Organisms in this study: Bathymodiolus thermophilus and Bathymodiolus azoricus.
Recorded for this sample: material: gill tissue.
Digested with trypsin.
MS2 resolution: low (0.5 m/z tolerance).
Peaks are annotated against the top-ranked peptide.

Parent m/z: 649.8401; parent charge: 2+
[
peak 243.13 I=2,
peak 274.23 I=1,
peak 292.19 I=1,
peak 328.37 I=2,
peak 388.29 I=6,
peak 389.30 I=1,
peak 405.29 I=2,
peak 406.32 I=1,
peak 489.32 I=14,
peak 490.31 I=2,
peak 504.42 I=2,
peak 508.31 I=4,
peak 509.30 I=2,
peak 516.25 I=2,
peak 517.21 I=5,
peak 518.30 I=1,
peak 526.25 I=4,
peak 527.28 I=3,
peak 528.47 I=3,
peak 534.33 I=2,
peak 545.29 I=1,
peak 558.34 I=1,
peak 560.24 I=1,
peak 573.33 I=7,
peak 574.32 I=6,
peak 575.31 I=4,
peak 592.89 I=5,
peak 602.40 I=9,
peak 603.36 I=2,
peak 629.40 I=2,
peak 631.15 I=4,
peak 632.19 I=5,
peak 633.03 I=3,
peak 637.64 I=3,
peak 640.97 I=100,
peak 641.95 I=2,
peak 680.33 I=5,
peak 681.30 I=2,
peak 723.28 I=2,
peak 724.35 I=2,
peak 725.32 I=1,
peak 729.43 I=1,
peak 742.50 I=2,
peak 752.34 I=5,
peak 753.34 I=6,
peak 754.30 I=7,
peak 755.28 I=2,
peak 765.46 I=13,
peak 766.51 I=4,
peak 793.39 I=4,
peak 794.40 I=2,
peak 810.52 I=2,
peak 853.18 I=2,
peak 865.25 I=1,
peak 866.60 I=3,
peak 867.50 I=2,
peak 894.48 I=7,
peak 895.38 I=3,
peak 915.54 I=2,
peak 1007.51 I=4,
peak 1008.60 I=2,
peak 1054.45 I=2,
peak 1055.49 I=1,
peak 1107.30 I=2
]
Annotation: [(405.29, "b3"), (489.32, "y4"), (490.31, "y4 isotope"), (517.21, "b4-NH3"), (518.30, "b4-NH3 isotope"), (602.40, "y5"), (603.36, "y5 isotope"), (640.97, "precursor-H2O^2"), (680.33, "b5-NH3"), (681.30, "b5-NH3 isotope"), (765.46, "y6"), (766.51, "y6 isotope"), (793.39, "b6-NH3"), (794.40, "b6-NH3 isotope"), (810.52, "b6")]
Possible sequences:
1. QYLEYITNVR - almost certain, 99%
Mods: none; Bond coverage: 4 of 9; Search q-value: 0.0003; Precursor neutral mass: 1297.666 Da; Stretches of unproven order: Q1-L3, T7-R10